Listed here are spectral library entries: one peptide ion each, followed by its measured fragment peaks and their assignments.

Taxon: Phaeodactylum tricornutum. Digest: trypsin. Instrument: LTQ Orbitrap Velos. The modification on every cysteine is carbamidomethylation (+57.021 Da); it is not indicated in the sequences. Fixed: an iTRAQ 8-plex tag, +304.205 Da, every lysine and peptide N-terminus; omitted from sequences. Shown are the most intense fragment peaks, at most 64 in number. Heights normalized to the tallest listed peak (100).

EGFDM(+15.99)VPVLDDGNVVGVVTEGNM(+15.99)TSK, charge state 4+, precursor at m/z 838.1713
136.07 : 7
143.10 : 8
169.13 : 21
201.18 : 6
219.20 : 18
221.19 : 8
231.10 : 7 (TE internal)
305.21 : 14 (tag ion)
344.18 : 11
377.19 : 8
385.23 : 8
425.24 : 10 (PVLD internal)
434.25 : 11 (b1)
445.26 : 6
450.70 : 21
451.31 : 35 (y1)
459.21 : 15
500.24 : 7
538.35 : 19 (y2)
540.27 : 10 (PVLDD internal)
544.85 : 26
580.35 : 6
594.30 : 7 (y8^2)
607.40 : 8
639.40 : 20 (y3)
643.83 : 8 (y9^2)
664.42 : 51
753.37 : 29 (b4)
769.45 : 40
794.39 : 35
805.43 : 7
810.40 : 12
816.43 : 7
817.41 : 7
832.09 : 9
832.41 : 9
878.56 : 19
898.52 : 9
900.40 : 57 (b5)
904.94 : 23
957.49 : 27 (y6)
966.49 : 13
971.47 : 10 (a6)
994.51 : 9
999.47 : 100 (b6)
1048.07 : 7
1078.36 : 6
1086.53 : 11 (y7)
1088.69 : 45
1104.05 : 8
1114.58 : 16
1115.56 : 7
1176.10 : 26 (y20^2)
1186.59 : 10
1187.58 : 27 (y8)
1189.58 : 8
1195.59 : 18 (b8)
1227.65 : 7
1285.68 : 9
1286.65 : 24 (y9)
1309.72 : 6
1332.77 : 11
1442.73 : 13 (y11)
1443.76 : 9
How sure: 99%